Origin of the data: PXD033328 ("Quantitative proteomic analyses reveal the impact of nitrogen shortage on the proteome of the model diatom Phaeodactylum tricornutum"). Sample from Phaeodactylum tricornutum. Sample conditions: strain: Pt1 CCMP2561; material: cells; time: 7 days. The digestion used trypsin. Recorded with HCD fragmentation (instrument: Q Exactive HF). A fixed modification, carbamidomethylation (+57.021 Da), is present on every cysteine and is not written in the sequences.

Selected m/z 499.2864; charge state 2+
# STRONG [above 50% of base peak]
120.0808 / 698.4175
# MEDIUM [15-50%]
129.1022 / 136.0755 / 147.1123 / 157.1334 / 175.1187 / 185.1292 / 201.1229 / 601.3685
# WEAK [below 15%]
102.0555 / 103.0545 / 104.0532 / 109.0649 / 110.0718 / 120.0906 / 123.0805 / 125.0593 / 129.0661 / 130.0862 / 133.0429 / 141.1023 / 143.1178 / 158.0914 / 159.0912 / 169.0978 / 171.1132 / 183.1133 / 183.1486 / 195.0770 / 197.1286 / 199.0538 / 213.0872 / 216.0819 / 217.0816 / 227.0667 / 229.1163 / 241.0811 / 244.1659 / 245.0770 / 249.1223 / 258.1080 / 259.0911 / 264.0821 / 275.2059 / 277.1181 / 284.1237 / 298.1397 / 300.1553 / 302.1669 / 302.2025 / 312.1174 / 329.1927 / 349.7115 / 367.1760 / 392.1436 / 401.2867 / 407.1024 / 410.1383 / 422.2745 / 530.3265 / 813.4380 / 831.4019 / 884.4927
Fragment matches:
y1 +R: 175.1187
y3 +LL: 401.2867
y4 +E: 530.3265
y5 +A: 601.3685
y6 +P: 698.4175
y6²⁺: 349.7115
y7 +D: 813.4380
y8 +A: 884.4927
b2 +LA: 185.1292
b3 +D: 300.1553
y1-NH3: 158.0914
a2: 157.1334
int. ADP: 284.1237
int. PAE: 298.1397
imm(E): 102.0555
Matches:
1. LADPAELLR [very high]
Mods: none
Formula: C44H76N12O14
Precursor error: -2.2 ppm
Cleavages seen: 7 of 8
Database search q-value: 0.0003
Protein match: cysteine--tRNA ligase (PHATRDRAFT_26346, B7FUX6)
Protein positions: 540-548
Stretches of unproven order: none